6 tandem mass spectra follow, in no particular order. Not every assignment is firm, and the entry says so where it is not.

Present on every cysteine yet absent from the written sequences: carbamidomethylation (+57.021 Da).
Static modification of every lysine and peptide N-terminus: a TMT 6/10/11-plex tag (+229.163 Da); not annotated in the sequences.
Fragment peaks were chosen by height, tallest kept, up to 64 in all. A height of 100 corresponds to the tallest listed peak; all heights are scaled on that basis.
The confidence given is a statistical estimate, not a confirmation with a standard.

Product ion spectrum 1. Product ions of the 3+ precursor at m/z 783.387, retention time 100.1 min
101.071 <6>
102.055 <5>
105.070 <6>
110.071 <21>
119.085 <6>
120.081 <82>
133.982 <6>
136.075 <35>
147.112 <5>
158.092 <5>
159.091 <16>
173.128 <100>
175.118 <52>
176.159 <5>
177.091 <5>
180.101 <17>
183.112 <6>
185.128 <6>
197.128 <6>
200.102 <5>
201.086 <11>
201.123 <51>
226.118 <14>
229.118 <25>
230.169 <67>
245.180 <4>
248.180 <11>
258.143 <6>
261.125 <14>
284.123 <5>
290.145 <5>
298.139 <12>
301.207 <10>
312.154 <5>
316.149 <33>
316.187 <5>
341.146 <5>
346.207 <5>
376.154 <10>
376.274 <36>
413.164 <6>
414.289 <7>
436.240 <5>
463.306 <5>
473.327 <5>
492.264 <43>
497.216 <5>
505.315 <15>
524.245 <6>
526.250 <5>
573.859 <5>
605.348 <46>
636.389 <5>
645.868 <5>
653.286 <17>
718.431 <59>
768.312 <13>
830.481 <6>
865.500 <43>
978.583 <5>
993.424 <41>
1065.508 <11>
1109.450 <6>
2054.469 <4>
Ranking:
#1 FDLIFLM[Oxidation]LDPQDEAYDR at M+2 | confident
Theoretical neutral mass: 2345.1452 Da; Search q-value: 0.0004; Protein's organism: Mus musculus
Assigned peaks: {"Q immonium": 101.071, "E immonium": 102.055, "F immonium": 120.081, "Y immonium": 136.075, "y1-NH3": 158.092, "y1": 175.118, "internal-EA": 201.086, "internal-DL-CO": 201.123, "internal-PQ": 226.118, "internal-DL": 229.118, "tag ion": 230.169, "internal-LM[Oxidation]": 261.125, "y2": 290.145, "internal-DPQ": 341.146, "internal-M[Oxidation]LD": 376.154, "b2": 492.264, "y8^2": 497.216, "y4": 524.245, "b3": 605.348, "y5": 653.286, "b4": 718.431, "y6": 768.312, "b5": 865.500, "b6": 978.583, "y8": 993.424}

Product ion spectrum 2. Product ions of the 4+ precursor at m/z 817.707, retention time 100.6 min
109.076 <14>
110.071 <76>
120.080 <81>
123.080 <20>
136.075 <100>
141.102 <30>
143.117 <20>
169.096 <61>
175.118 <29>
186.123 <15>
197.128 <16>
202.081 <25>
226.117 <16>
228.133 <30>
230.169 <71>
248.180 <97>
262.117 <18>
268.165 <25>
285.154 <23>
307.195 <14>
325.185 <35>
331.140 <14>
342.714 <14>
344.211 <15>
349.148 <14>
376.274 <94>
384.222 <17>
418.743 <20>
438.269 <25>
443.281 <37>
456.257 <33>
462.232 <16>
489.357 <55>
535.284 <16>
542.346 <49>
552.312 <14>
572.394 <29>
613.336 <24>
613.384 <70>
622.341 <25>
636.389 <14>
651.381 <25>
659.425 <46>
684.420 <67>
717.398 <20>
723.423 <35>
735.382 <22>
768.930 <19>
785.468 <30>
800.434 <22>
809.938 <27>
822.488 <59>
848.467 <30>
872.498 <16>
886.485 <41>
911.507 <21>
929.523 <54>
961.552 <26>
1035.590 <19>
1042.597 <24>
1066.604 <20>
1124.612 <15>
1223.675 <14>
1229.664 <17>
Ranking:
#1 NVVAATSGLNSFNLIPAVGLNVYSM[Oxidation]LK at M+1 | tentative
#2 NVVAATSGLNSFN[Deamidated]LIPAVGLNVYSM[Oxidation]LK | doubtful
The extra dalton could be deamidation or an isotope peak.
Protein's organism: Mus musculus
Assigned peaks, assuming the first: {"F immonium": 120.080, "Y immonium": 136.075, "internal-AVG": 228.133, "tag ion": 230.169, "internal-PAV": 268.165, "internal-GLN": 285.154, "internal-PAVG": 325.185, "internal-NSF-H2O": 331.140, "b1": 344.211, "internal-NSF": 349.148, "y1": 376.274, "internal-VGLN": 384.222, "internal-NLIP": 438.269, "b2": 443.281, "internal-LNSF": 462.232, "y2": 489.357, "b3": 542.346, "internal-PAVGLN": 552.312, "y3-CH4SO": 572.394, "b4": 613.384, "y3": 636.389, "y4-CH4SO": 659.425, "b5": 684.420, "y4": 723.423, "y12^2": 768.930, "b6": 785.468, "y5-CH4SO": 822.488, "b7": 872.498, "y5": 886.485, "b8-H2O": 911.507, "b8": 929.523, "b9": 1042.597}

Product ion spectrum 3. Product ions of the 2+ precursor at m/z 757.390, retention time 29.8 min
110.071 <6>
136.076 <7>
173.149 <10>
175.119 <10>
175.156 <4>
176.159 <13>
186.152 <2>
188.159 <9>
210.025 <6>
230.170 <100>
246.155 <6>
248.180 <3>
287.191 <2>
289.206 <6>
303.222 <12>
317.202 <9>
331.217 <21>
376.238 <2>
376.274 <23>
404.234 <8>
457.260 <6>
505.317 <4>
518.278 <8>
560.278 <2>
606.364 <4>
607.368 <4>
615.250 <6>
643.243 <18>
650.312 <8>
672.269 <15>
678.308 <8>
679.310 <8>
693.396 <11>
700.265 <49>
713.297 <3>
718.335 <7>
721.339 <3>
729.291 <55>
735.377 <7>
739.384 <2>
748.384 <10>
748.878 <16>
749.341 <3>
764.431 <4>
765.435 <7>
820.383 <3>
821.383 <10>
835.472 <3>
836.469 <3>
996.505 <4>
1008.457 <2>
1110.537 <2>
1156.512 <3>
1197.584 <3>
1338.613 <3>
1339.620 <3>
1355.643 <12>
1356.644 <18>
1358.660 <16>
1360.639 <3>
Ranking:
#1 SSNCAASTEK at M+1 | confident
Theoretical neutral mass: 1511.7656 Da; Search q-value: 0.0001; Protein's organism: Mus musculus
Assigned peaks: {"tag ion": 230.170, "a1": 289.206, "b1": 317.202, "a2": 376.238, "y1": 376.274, "b2": 404.234, "y2": 505.317, "b3": 518.278, "y3": 606.364, "y3 isotope": 607.368, "a4": 650.312, "b4": 678.308, "b4 isotope": 679.310, "y4": 693.396, "parent-NH3^2": 748.384, "b5": 749.341, "y5": 764.431, "y5 isotope": 765.435, "b6": 820.383, "b6 isotope": 821.383, "y6": 835.472, "y6 isotope": 836.469, "b8": 1008.457}

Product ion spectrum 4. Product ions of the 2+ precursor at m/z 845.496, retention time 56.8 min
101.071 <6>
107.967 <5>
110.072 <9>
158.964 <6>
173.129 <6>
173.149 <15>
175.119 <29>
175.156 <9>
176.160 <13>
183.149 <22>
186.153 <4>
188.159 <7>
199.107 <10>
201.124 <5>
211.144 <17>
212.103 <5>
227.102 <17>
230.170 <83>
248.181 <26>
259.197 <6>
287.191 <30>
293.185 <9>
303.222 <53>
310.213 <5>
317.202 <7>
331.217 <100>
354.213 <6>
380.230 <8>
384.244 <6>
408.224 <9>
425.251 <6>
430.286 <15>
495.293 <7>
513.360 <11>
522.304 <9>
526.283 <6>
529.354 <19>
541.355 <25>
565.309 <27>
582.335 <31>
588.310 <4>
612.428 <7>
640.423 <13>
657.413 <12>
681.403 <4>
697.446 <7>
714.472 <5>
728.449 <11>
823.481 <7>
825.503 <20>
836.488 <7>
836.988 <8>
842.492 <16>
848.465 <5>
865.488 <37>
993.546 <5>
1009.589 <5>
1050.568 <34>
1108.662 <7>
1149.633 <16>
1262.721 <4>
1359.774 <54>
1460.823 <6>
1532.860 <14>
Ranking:
#1 TPIVGQPSVPGGPVR | leaning
Assigned peaks: {"Q immonium": 101.071, "y1": 175.119, "internal-PI-CO": 183.149, "internal-PI": 211.144, "internal-PGG": 212.103, "tag ion": 230.170, "a1": 303.222, "internal-PIV": 310.213, "b1": 331.217, "y3-NH3": 354.213, "internal-PGGPV": 408.224, "internal-PIVGQ": 495.293, "a3": 513.360, "b3": 541.355, "y6-NH3": 565.309, "y6": 582.335, "a4": 612.428, "b4": 640.423, "y7": 681.403, "b5": 697.446, "b6": 825.503, "parent-H2O^2": 836.488, "parent-NH3^2": 836.988, "y9-NH3": 848.465, "y9": 865.488, "y10": 993.546, "b8": 1009.589, "y11": 1050.568, "b9": 1108.662, "y12": 1149.633, "b11": 1262.721, "y14": 1359.774}

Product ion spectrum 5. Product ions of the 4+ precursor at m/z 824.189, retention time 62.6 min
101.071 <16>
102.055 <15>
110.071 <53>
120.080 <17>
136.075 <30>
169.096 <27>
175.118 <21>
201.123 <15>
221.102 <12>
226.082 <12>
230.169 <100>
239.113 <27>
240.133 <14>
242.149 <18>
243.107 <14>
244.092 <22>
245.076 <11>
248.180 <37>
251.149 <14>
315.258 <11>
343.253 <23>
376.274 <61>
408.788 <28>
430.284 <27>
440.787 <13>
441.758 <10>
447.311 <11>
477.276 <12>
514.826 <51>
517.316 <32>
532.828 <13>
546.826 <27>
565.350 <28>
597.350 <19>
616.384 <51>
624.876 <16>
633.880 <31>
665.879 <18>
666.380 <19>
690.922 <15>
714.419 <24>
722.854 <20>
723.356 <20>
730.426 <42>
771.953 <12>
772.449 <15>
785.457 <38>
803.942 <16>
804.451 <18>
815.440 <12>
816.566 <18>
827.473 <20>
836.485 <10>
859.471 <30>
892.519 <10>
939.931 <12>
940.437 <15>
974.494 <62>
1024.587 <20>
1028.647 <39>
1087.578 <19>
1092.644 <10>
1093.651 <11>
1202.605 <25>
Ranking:
#1 LSSVNEDLDNQLQYLHTPDM[Oxidation]KK at M+2 | leaning
#2 LSSVNEDLDNQLQ[Deamidated]YLHTPDM[Oxidation]KK at M+1 | doubtful
#3 LSSVNEDLDN[Deamidated]QLQYLHTPDM[Oxidation]KK at M+1 | doubtful
The extra dalton could be deamidation or an isotope peak.
Protein's organism: Mus musculus
Assigned peaks, assuming the first: {"Q immonium": 101.071, "E immonium": 102.055, "H immonium": 110.071, "Y immonium": 136.075, "tag ion": 230.169, "a1": 315.258, "b1": 343.253, "y1": 376.274, "y3-CH4SO^2": 408.788, "b2": 430.284, "y3^2": 440.787, "y5-CH4SO^2": 514.826, "b3": 517.316, "y5^2": 546.826, "y6-CH4SO^2": 565.350, "y6^2": 597.350, "b4": 616.384, "y7-CH4SO^2": 633.880, "y7^2": 665.879, "y7^2 isotope": 666.380, "b5": 730.426, "y3-CH4SO": 816.566, "b6": 859.471, "b7": 974.494, "y5-CH4SO": 1028.647, "b8": 1087.578, "y5": 1092.644, "y5 isotope": 1093.651, "b9": 1202.605}

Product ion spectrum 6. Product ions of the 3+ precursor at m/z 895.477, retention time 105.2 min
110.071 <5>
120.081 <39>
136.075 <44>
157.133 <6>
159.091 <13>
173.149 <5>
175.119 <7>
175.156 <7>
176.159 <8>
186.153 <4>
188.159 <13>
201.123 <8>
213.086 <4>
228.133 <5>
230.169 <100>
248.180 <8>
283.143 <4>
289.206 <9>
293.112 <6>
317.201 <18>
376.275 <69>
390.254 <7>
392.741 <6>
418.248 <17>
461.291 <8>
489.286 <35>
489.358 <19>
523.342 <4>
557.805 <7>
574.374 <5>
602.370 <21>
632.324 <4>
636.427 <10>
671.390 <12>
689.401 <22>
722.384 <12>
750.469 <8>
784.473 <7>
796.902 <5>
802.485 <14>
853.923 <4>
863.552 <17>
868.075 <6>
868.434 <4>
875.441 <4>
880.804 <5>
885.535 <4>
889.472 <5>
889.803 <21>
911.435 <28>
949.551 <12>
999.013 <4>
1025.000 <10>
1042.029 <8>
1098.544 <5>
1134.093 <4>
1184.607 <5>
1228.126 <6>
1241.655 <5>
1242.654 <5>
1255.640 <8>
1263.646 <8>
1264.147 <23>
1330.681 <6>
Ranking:
#1 STAISLFYELSENDLNFIK and a sodium ion in place of a proton (+21.982 Da), position not fixed by the fragments | fairly confident
Protein's organism: Mus musculus
Assigned peaks: {"F immonium": 120.081, "Y immonium": 136.075, "internal-IS": 201.123, "internal-LN": 228.133, "tag ion": 230.169, "a1": 289.206, "internal-YE": 293.112, "b1": 317.201, "y1": 376.275, "a2": 390.254, "b2": 418.248, "a3": 461.291, "b3": 489.286, "y2": 489.358, "a4": 574.374, "b4": 602.370, "y3": 636.427, "b5-H2O": 671.390, "b5": 689.401, "y10^2": 722.384, "y4": 750.469, "b6-H2O": 784.473, "b6": 802.485, "y5": 863.552, "y12^2": 868.434, "parent-H2O^3": 889.472, "parent-NH3^3": 889.803, "b7": 949.551, "y15^2": 1042.029, "y17^2": 1134.093, "y18^2": 1184.607, "b9": 1241.655, "b9 isotope": 1242.654, "y9": 1330.681}

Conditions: The sample comes from Mus musculus. The sample: material: CD4+ T cell blasts; extract: streptavidin affinity purification; mixed: p110δ-AviTag vs control pull-down, unstimulated vs TCR-stimulated. Digestion protease: trypsin. The fragmentation method was HCD, and the measurements were made on Q Exactive Plus.